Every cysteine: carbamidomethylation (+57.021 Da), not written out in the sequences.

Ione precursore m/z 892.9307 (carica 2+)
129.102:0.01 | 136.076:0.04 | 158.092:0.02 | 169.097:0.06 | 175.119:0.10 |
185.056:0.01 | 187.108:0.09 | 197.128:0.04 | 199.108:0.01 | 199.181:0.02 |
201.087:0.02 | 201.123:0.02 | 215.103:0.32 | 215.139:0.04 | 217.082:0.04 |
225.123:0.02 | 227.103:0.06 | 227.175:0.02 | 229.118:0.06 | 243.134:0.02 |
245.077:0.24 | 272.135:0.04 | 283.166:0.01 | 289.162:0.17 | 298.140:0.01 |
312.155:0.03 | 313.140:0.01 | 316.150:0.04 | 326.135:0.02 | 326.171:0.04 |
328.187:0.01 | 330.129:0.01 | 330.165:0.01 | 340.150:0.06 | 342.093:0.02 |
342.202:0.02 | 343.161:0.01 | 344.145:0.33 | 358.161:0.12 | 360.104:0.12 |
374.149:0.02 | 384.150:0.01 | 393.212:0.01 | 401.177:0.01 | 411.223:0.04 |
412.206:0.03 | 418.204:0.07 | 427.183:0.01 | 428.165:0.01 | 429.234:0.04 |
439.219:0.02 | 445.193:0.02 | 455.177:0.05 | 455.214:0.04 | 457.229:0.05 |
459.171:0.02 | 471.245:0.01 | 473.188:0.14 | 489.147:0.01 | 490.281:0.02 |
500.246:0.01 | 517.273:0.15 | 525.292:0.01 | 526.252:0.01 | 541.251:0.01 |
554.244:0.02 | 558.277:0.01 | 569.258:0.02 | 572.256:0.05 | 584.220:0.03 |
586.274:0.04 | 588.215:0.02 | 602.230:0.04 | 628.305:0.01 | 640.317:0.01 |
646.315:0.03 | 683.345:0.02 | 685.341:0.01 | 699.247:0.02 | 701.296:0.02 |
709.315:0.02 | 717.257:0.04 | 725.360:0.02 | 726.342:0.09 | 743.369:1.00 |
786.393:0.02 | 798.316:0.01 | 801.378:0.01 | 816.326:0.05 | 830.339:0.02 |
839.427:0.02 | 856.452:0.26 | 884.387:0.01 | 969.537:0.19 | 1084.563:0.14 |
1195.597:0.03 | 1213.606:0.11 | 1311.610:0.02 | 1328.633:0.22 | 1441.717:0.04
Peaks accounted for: 175.119: y1 +R, 289.162: y2 +N, 418.204: y3 +E, 517.273: y4 +V, 646.315: y5 +E, 743.369: y6 +P, 856.452: y7 +L, 969.537: y8 +L, 1084.563: y9 +D, 1213.606: y10 +E, 1328.633: y11 +D, 1441.717: y12 +I, 215.103: b2 +VD, 344.145: b3 +E, 457.229: b4 +I, 572.256: b5 +D, 701.296: b6 +E, 816.326: b7 +D, 158.092: y1-NH3, 272.135: y2-NH3, 401.177: y3-NH3, 500.246: y4-NH3, 628.305: y5-H2O, 725.360: y6-H2O, 726.342: y6-NH3, 839.427: y7-NH3, 1195.597: y10-H2O, 1311.610: y11-NH3, 326.135: b3-H2O, 439.219: b4-H2O, 554.244: b5-H2O, 798.316: b7-H2O, 187.108: a2, 316.150: a3, 429.234: a4, 199.108: PE-CO internal, 199.181: LL-CO internal, 201.123: ID-CO internal, 215.139: EI-CO internal, 217.082: DE-CO internal, 225.123: EI-H2O internal, 227.103: PE internal, 227.175: LL internal, 229.118: ID internal, 243.134: EI internal, 245.077: DE internal, 326.171: PEV internal, 340.150: DEI-H2O internal, 342.093: DED-H2O internal, 342.202: DLL internal, 343.161: VEN internal, 358.161: DEI internal, 360.104: DED internal, 455.214: PEVE internal, 471.245: EDLL internal, 473.188: DEID internal, 569.258: PEVEN internal
Interpretation: VDEIDEDLLPEVENR (confidence 99%)
Calculated monoisotopic mass: 1783.8476 Da | Protein: Fur family transcriptional regulator (fur_1, A0A380EJG4) | Measured neutral mass: 1783.847 Da

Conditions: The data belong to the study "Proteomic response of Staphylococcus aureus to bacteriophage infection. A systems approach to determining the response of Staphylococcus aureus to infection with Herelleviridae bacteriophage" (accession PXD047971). Taxonomy: Staphylococcus aureus. Sample conditions: strain: SA191REV (sequence type 239); material: cells; medium: LB. Peptides were produced with trypsin as the protease. Spectra were acquired on Q Exactive HF.